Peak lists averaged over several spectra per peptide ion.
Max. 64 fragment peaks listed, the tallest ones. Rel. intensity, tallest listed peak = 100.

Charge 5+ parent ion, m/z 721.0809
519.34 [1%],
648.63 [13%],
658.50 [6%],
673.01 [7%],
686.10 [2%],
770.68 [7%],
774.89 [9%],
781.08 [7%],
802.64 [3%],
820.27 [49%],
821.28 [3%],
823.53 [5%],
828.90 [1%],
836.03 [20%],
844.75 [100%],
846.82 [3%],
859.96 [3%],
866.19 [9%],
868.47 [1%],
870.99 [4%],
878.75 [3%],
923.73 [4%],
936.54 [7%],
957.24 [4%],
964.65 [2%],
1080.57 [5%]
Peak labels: {"802.64": "y7", "866.19": "y15++", "923.73": "y16++", "936.54": "b15++", "844.75": "b21+++"}
Likeliest peptide: NIY[Phospho]DEKDDSHDDNDDGDNMENHMNGIENKK
How sure: toss-up
Not ruled out: NIYDEKDDS[Phospho]HDDNDDGDNMENHMNGIENKK (long shot)

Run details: The biological source of the sample is Plasmodium falciparum. These are CID spectra. MS2 resolution: low (0.5 m/z tolerance).